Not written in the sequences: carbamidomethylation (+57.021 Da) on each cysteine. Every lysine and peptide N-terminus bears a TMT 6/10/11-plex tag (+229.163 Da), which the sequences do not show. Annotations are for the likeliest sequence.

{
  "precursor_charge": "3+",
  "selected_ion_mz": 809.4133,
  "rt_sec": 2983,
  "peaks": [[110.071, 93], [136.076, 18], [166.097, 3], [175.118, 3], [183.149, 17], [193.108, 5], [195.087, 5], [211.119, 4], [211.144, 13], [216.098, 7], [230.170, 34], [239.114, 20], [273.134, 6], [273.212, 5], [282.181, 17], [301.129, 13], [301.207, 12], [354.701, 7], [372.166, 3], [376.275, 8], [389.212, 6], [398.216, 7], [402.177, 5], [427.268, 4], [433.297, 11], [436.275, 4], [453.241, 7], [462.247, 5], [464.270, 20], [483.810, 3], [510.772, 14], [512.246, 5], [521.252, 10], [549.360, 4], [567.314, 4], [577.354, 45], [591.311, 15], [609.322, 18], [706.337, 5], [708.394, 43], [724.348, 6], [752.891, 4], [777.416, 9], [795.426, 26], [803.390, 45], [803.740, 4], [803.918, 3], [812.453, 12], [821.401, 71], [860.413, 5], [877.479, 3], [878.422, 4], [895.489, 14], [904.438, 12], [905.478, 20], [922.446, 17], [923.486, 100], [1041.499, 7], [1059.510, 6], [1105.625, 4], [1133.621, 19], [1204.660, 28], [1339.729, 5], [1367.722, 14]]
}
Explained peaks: none
Potential peptides: unknown
Neutral mass: 2425.218 Da

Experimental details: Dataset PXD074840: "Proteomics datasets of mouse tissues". The biological material was derived from Mus musculus. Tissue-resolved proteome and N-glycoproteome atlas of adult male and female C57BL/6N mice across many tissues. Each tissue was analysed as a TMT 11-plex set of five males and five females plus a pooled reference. Experimental condition: strain: C57BL/6N; sex: male and female mixed in TMT set. The digestion used trypsin. Spectra were acquired by HCD fragmentation; the instrument was Orbitrap Exploris 240.